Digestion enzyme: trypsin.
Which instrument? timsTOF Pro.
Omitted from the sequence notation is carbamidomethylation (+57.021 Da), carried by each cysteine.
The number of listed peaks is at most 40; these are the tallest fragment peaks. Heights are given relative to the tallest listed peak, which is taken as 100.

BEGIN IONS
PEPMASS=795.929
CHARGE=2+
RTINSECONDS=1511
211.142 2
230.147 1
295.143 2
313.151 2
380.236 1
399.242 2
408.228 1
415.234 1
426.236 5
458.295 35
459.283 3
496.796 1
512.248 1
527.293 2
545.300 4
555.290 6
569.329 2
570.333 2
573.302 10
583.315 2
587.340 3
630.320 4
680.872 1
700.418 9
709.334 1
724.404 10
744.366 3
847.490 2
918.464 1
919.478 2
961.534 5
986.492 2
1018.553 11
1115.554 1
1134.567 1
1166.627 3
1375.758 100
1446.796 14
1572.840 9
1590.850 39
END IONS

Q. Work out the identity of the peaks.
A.
211.142 internal PL
230.147 y2-H2O
313.151 b4
415.234 internal PLFG
426.236 b5
458.295 y4
555.290 b6-H2O
569.329 y5-H2O
573.302 b6
583.315 y10²⁺
587.340 y5
630.320 b7
700.418 y6
744.366 b8
847.490 y7
961.534 y8
1018.553 y9
1115.554 b11-H2O
1375.758 y12
1446.796 y13
1590.850 prec

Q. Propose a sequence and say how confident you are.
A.
- GSAPLFGNFLEPLTK | confident

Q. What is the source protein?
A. Ceramide very long chain fatty acid hydroxylase SCS7 (SCS7, Q03529), residues 181 to 195.

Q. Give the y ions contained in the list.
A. y4, y5, y6, y7, y8, y9, y10, y12 and y13.

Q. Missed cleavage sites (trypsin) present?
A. The peptide contains none.